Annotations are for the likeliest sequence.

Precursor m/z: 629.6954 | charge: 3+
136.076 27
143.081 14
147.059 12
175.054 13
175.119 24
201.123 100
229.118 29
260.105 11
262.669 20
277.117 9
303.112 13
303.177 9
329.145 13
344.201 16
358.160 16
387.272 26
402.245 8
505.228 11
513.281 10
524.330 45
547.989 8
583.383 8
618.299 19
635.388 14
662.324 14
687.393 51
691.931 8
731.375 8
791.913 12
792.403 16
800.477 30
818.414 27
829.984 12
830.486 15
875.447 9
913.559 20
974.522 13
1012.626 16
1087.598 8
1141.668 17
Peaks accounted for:
175.119 y1 +R
387.272 y3 +VI
524.330 y4 +H
262.669 y4++
687.393 y5 +Y
344.201 y5++
800.477 y6 +L
913.559 y7 +L
1012.626 y8 +V
1141.668 y9 +E
635.388 y10++ +K
691.931 y11++ +L
829.984 y13++ +EF
229.118 b2 +DI
358.160 b3 +E
505.228 b4 +F
875.447 b7 +LKE
974.522 b8 +V
1087.598 b9 +L
201.123 a2
277.117 int(EF)
513.281 int(LYHV)
136.076 immonium Y
830.486 y13++ 13C
Rank 1: DIEFLKEVLLYHVIR, probability 0.99
Mods: none
Share of listed intensity explained: 73%
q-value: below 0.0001
Source protein: FAS1 domain-containing protein (NEMVEDRAFT_v1g170371, A7SGF7)
Location: 30-44
Precursor neutral mass: 1886.064 Da

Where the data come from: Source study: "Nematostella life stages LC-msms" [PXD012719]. This sample is of Nematostella vectensis origin. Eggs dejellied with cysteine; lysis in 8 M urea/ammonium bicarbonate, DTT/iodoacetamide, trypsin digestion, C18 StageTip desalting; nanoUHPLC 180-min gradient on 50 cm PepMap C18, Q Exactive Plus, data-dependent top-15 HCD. Proteolysis was carried out with trypsin. Fragmentation type: HCD.